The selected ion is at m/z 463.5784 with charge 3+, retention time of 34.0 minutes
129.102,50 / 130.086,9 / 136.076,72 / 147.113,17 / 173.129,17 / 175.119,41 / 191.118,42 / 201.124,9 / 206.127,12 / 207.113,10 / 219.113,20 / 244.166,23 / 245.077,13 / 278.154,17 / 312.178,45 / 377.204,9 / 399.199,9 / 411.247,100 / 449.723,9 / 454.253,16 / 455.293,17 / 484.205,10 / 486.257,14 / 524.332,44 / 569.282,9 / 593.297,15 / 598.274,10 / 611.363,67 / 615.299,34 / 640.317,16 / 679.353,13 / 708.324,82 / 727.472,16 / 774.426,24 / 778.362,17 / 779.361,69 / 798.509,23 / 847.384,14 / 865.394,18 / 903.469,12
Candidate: KDEIEYSIVHR
Assignment confidence: very strong, 99%
Theoretical neutral mass: 1387.7096 Da | Explained intensity: 53% | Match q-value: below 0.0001 | Protein match: U3 small nucleolar RNA-associated protein 6 homolog (Utp6, A0A8C2LBF0) | Organism: Cricetulus griseus | Precursor neutral mass: 1387.713 Da
Assigned peaks:
129.102,50 "unassigned" / 130.086,9 "unassigned" / 136.076,72 "Y immonium" / 147.113,17 "unassigned" / 173.129,17 "int SI-CO" / 175.119,41 "y1" / 191.118,42 "unassigned" / 201.124,9 "int SI" / 206.127,12 "y3^2" / 207.113,10 "unassigned" / 219.113,20 "unassigned" / 244.166,23 "unassigned" / 245.077,13 "int DE" / 278.154,17 "unassigned" / 312.178,45 "y2" / 377.204,9 "unassigned" / 399.199,9 "unassigned" / 411.247,100 "y3" / 449.723,9 "unassigned" / 454.253,16 "unassigned" / 455.293,17 "unassigned" / 484.205,10 "unassigned" / 486.257,14 "b4" / 524.332,44 "y4" / 569.282,9 "unassigned" / 593.297,15 "unassigned" / 598.274,10 "b5-NH3" / 611.363,67 "y5" / 615.299,34 "b5" / 640.317,16 "unassigned" / 679.353,13 "unassigned" / 708.324,82 "unassigned" / 727.472,16 "unassigned" / 774.426,24 "y6" / 778.362,17 "b6" / 779.361,69 "unassigned" / 798.509,23 "unassigned" / 847.384,14 "b7-H2O" / 865.394,18 "b7" / 903.469,12 "y7"

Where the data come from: Taxon: Cricetulus griseus. Sample conditions: strain: CHO-K1GS (non-antibody producing); material: cell pellet; medium: CD FortiCHO with 4 mM L-glutamine; treatment: cycloheximide before harvest; dose: 100 µg/ml for 5 min; time: 96 h (exponential phase). For digestion, trypsin was used. Note that the data were acquired on Orbitrap Eclipse with HCD fragmentation.